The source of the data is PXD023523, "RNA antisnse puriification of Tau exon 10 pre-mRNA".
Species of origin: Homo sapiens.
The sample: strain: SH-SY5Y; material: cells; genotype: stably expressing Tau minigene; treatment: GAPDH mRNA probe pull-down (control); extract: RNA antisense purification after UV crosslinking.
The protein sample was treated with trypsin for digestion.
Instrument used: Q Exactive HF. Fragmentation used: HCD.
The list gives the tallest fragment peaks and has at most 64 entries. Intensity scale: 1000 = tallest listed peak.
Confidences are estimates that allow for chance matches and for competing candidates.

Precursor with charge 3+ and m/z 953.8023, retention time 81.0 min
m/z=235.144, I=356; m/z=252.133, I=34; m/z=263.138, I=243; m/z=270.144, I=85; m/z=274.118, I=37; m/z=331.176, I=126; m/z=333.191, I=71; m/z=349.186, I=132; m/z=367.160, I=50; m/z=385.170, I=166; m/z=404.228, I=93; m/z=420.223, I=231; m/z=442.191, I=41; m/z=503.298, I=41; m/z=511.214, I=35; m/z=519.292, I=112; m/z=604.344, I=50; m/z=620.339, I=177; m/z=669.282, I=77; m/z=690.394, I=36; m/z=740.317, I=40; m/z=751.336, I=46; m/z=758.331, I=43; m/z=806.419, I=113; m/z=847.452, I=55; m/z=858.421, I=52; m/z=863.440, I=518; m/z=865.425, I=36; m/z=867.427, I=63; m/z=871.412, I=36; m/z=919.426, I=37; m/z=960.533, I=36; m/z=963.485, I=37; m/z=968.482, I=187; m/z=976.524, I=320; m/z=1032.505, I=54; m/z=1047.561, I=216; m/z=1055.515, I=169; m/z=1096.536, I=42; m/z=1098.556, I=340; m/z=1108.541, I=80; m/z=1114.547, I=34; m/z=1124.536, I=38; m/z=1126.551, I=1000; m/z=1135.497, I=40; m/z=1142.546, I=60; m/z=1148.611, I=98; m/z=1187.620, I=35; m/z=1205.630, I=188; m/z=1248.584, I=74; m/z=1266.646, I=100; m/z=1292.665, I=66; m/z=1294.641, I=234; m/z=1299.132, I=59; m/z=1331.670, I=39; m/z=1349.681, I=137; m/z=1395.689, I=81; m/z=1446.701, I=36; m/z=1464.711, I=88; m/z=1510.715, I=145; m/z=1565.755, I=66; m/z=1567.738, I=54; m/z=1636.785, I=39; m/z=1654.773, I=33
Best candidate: YVLTGRYDSAPATDGSGTALGWTVAW(+15.99)K [60%] / YVLTGRYDSAPATDGSGTALGW(+15.99)TVAWK [10%]
Too few site-determining ions to place the modification firmly.
Neutral mass: 2858.385 Da
Identified fragments (top candidate): 349.186 (y_2), 420.223 (y_3), 519.292 (y_4), 620.339 (y_5), 806.419 (y_6), 863.440 (y_7), 976.524 (y_8), 1047.561 (y_9), 1148.611 (y_10), 1205.630 (y_11), 1292.665 (y_12), 1349.681 (y_13), 1464.711 (y_14), 1565.755 (y_15), 1636.785 (y_16), 867.427 (y_17(2+)), 1299.132 (y_25(2+)), 263.138 (b_2), 690.394 (b_6), 968.482 (b_8), 1055.515 (b_9), 1126.551 (b_10), 1294.641 (b_12), 1395.689 (b_13), 1510.715 (b_14), 1567.738 (b_15), 1654.773 (b_16), 331.176 (y_2-18), 1187.620 (y_11-18), 1331.670 (y_13-18), 1446.701 (y_14-18), 858.421 (y_17-18(2+)), 1108.541 (b_10-18), 235.144 (a_2), 1098.556 (a_10), 1266.646 (a_12), 252.133 (internal PAT-18), 270.144 (internal PAT), 274.118 (internal AW(+15.99)), 385.170 (internal PATD), 442.191 (internal PATDG)